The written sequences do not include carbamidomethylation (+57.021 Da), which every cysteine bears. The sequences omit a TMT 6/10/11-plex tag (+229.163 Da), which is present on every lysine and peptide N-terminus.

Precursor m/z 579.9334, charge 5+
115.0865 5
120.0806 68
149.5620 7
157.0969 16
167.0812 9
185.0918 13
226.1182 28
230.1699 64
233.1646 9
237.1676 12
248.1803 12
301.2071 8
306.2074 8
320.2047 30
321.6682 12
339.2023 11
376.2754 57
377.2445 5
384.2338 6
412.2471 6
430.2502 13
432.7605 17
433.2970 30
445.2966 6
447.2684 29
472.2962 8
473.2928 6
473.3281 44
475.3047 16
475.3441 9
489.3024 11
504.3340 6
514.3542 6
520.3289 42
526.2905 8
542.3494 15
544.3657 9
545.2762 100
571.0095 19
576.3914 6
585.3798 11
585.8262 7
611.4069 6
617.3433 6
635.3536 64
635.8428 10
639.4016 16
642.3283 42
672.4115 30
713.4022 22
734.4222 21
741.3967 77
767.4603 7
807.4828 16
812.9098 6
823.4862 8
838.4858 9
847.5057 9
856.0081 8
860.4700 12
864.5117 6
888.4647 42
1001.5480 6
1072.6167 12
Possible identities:
- AEDPVFLPSPPSKPQIVDSGK (confidence 0.99)
Modified residues: only the fixed ones
Molecular formula: C124[13C]12H218N27[15N]3O38
Calculated monoisotopic mass: 2894.6362 Da
Intensity explained: 71%
Bonds covered: 16 of 20
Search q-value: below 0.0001
Measured neutral mass: 2894.631 Da
Identified fragments: 376.2754 is y1+ | 433.2970 is y2+ | 520.3289 is y3+ | 635.3536 is y4+ | 734.4222 is y5+ | 847.5057 is y6+ | 1072.6167 is y8+ | 807.4828 is y11++ | 856.0081 is y12++ | 571.0095 is y12+++ | 301.2071 is b1+ | 430.2502 is b2+ | 545.2762 is b3+ | 642.3283 is b4+ | 741.3967 is b5+ | 888.4647 is b6+ | 1001.5480 is b7+ | 617.3433 is y4-H2O+ | 713.4022 is a5+ | 860.4700 is a6+ | 157.0969 is PS-CO internal | 167.0812 is PS-H2O internal | 185.0918 is PS internal | 226.1182 is PQ internal | 339.2023 is PQI internal | 445.2966 is SK internal | 542.3494 is PSK internal | 639.4016 is PPSK internal | 767.4603 is PSKPQ internal | 823.4862 is PSPPSK internal | 864.5117 is PPSKPQ internal | 120.0806 is imm(F) | 230.1699 is intact tag

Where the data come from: Origin (species): Sus scrofa domesticus. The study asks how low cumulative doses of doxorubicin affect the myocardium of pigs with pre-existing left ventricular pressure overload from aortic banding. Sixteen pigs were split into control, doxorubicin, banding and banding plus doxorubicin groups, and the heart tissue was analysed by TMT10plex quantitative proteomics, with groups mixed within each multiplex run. The digestion used trypsin. MS/MS on Orbitrap Fusion, fragmentation by HCD.